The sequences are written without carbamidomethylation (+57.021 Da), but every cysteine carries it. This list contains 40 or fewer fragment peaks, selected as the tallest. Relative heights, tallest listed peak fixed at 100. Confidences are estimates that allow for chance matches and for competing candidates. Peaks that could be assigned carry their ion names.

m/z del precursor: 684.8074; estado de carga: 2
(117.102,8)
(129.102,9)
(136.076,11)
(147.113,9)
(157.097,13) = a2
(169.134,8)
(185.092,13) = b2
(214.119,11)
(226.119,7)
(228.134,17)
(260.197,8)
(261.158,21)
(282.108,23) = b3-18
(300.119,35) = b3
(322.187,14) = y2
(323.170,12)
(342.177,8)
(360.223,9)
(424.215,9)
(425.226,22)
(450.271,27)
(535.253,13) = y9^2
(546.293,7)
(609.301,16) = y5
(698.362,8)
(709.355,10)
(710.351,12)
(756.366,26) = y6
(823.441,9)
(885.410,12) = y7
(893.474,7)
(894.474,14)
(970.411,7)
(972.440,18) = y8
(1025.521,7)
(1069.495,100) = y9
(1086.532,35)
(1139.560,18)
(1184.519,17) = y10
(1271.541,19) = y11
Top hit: PSDPSEFGTEFR [high]
Monoisotopic mass: 1367.5994 Da
Precursor mass error: +0.6 ppm
Intensity explained: 49%
Cleavages seen: 8 of 11

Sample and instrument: This one is from Homo sapiens. Fragmented using HCD.